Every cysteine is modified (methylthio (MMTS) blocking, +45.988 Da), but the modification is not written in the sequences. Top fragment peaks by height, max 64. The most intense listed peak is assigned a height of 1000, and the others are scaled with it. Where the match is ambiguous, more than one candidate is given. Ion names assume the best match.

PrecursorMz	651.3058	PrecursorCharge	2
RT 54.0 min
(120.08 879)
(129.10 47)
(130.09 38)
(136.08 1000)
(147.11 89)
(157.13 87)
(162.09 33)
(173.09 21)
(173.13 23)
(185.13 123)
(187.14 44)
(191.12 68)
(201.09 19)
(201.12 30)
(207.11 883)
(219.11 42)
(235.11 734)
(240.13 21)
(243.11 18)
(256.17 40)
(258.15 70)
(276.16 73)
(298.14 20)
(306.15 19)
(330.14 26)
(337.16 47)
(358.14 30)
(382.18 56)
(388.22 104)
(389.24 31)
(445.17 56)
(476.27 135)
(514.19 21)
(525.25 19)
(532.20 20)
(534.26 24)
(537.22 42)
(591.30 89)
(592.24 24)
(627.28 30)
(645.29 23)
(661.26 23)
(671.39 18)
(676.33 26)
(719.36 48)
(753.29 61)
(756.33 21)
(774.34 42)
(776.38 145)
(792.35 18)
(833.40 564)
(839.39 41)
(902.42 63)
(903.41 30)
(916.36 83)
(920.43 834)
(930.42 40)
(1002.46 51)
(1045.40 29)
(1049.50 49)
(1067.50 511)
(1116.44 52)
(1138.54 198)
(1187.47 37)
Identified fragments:
| m/z | ion |
|---|---|
| 120.08 | imm. F |
| 129.10 | y1-H2O |
| 130.09 | y1-NH3 |
| 136.08 | imm. Y |
| 147.11 | y1 |
| 173.13 | int SI-CO |
| 191.12 | int AF-CO |
| 201.12 | int SI |
| 207.11 | a2 |
| 219.11 | int AF |
| 235.11 | b2 |
| 243.11 | int GGQ |
| 258.15 | y2-H2O |
| 276.16 | y2 |
| 306.15 | int AFS |
| 330.14 | int SGGQ |
| 358.14 | int GGQD |
| 382.18 | b3 |
| 389.24 | y3 |
| 476.27 | y4 |
| 525.25 | y10-H2O 2+ |
| 534.26 | y10 2+ |
| 591.30 | y5 |
| 719.36 | y6 |
| 776.38 | y7 |
| 833.40 | y8 |
| 902.42 | y9-H2O |
| 903.41 | y9-NH3 |
| 920.43 | y9 |
| 1049.50 | y10-H2O |
| 1067.50 | y10 |
| 1138.54 | y11 |
Rank 1: YAFSGGQDSIEK
P(correct): 99%
Molecular formula: C57H84N14O21
Calculated monoisotopic mass: 1300.5935 Da
Error: +2.7 ppm
Explained intensity: 84%
Backbone bonds with an ion: 11 of 11
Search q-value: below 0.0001

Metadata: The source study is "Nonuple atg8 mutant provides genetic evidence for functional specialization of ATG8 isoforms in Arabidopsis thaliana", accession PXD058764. Source organism: Arabidopsis thaliana. Conditions of this sample: strain: Col-0; material: seedlings, 7-day-old; extract: streptavidin pull-down of biotinylated proteins, on-bead trypsin digest. Protein digestion was performed with trypsin. Instrument and fragmentation method: Orbitrap Exploris 480, HCD.